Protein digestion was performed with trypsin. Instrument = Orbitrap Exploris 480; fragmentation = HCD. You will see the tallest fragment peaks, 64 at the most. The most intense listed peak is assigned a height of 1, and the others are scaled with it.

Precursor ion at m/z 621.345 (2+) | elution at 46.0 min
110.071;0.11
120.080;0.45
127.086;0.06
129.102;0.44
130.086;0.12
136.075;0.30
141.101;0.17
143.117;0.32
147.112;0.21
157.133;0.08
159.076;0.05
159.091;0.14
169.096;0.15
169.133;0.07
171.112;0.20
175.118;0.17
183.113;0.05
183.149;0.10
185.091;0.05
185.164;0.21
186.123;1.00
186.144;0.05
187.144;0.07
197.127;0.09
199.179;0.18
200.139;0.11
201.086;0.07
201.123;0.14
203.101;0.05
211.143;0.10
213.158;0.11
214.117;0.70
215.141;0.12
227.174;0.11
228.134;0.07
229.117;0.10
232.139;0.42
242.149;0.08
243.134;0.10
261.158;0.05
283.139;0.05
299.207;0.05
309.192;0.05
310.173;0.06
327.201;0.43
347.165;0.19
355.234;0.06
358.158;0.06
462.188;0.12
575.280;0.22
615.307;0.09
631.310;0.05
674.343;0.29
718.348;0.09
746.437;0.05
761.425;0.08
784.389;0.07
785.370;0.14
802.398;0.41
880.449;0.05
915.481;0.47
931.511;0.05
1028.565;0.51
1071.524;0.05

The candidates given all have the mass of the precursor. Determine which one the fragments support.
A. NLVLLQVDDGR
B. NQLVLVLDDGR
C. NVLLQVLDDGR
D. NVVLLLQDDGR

Which one? C, NVLLQVLDDGR.

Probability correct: 99%
Matched peaks: 175.118 -> y1 | 232.139 -> y2 | 347.165 -> y3 | 462.188 -> y4 | 575.280 -> y5 | 674.343 -> y6 | 802.398 -> y7 | 915.481 -> y8 | 1028.565 -> y9 | 214.117 -> b2 | 327.201 -> b3 | 784.389 -> y7-H2O | 785.370 -> y7-NH3 | 309.192 -> b3-H2O | 310.173 -> b3-NH3 | 186.123 -> a2 | 299.207 -> a3 | 185.164 -> internal VL-CO | 199.179 -> internal LL-CO | 200.139 -> internal QV-CO | 201.123 -> internal LD-CO | 213.158 -> internal VL | 227.174 -> internal LL | 228.134 -> internal QV | 229.117 -> internal LD | 242.149 -> internal LQ | 355.234 -> internal LLQ